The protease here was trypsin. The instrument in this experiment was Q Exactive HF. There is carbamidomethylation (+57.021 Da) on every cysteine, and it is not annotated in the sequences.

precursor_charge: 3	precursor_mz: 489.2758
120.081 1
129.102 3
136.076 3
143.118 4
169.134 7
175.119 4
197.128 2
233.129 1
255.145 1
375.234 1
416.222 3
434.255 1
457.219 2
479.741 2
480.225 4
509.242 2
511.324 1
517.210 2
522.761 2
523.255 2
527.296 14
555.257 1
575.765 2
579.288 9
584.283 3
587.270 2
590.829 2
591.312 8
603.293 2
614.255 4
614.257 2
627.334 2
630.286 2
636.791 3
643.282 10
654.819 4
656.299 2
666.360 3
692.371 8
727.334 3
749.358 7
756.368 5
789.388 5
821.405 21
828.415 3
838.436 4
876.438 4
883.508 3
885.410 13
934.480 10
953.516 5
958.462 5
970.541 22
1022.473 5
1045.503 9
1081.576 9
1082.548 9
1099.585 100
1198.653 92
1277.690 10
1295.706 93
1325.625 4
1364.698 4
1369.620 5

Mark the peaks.
175.119 -> y1, 527.296 -> y5, 883.508 -> y8, 970.541 -> y9, 1099.585 -> y10, 1198.653 -> y11, 1295.706 -> y12, 255.145 -> y2-NH3, 953.516 -> y9-NH3, 1081.576 -> y10-H2O, 590.829 -> y11-H2O++, 591.312 -> y11-NH3++, 1277.690 -> y12-H2O, 143.118 -> a2, 169.134 -> internal VP-CO, 197.128 -> internal VP

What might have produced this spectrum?
1. AVPVESSLRPASPR (0.99)

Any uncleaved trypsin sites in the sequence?
Missed sites: 0.